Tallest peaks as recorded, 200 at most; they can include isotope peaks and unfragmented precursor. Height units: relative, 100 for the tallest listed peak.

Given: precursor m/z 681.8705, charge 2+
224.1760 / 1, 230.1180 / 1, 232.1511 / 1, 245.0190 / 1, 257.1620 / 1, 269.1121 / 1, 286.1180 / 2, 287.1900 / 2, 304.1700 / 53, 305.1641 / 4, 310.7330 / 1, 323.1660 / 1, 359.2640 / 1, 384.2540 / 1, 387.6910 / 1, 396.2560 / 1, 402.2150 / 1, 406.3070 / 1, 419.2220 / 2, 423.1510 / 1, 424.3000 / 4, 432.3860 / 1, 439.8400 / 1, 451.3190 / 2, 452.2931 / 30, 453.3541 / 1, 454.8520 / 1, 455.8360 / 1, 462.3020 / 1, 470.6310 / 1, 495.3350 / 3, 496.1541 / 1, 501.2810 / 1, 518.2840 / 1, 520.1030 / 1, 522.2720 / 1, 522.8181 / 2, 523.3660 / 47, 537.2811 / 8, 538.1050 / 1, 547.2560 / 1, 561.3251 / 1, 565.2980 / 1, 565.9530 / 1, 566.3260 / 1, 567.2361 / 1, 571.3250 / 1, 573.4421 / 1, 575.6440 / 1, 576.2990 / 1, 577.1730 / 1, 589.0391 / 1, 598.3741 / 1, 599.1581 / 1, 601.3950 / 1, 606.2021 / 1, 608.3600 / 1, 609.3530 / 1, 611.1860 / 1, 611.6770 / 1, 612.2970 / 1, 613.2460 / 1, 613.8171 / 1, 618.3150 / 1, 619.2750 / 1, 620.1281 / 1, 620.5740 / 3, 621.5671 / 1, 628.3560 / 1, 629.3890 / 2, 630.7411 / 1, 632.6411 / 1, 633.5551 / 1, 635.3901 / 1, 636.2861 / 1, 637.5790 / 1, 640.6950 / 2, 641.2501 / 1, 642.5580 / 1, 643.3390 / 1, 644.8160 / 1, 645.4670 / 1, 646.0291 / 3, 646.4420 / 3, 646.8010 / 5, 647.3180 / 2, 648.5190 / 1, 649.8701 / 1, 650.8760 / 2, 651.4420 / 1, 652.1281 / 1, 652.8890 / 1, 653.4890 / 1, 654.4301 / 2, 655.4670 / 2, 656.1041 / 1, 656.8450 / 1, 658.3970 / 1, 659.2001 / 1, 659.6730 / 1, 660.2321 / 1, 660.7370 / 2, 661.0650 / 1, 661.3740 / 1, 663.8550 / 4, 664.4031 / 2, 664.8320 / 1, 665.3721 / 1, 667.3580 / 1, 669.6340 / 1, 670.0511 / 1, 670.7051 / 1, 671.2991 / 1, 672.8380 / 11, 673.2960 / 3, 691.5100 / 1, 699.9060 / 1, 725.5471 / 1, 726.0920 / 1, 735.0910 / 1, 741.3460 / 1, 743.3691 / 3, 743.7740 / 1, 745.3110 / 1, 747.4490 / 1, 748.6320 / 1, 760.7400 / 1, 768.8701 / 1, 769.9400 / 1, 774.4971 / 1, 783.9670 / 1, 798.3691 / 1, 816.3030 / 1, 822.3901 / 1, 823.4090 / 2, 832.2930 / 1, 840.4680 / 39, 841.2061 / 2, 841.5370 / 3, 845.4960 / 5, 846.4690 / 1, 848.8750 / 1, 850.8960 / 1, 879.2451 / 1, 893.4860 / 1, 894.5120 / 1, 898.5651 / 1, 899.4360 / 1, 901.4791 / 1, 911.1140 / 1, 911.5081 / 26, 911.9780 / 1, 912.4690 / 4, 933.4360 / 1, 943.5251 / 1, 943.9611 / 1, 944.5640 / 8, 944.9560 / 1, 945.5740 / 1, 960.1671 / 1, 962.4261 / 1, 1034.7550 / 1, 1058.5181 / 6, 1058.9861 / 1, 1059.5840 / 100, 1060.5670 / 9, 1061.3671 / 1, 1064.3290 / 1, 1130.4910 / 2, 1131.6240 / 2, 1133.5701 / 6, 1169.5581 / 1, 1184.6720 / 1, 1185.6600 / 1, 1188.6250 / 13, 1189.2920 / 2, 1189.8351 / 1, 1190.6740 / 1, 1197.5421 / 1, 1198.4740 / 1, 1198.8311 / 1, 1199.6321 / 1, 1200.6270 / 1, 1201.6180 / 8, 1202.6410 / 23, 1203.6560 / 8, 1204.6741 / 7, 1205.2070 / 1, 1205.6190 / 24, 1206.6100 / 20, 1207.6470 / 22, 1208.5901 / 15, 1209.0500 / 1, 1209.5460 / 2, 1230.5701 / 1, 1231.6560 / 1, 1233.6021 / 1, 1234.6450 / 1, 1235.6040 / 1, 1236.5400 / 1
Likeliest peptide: (tmtpro)-FAPPGAVDER
Confidence: 99%
Runners-up: none found
Mass error: +0.0 ppm; Backbone bonds with an ion: 6 of 9; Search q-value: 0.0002; Source protein: Cysteine desulfurase (KY5_2142, A0A291Q5T6); Species: Streptomyces formicae; Observed mass: 1361.726 Da; Residues whose order the peaks leave open: A2-P3, P4-A6
Assigned peaks:
304.1700,y2
424.3000,a1
452.2931,b1
495.3350,a2
537.2811,PPGAVD internal
743.3691,y7
822.3901,y8-H2O
823.4090,y8-NH3
845.4960,b6
893.4860,y9-H2O
944.5640,b7
945.5740,b7 iso1
1059.5840,b8
1188.6250,b9

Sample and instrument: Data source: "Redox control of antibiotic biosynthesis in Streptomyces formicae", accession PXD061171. Species of origin: Streptomyces formicae. The proteins were cleaved with trypsin. Instrument: Orbitrap Eclipse, CID.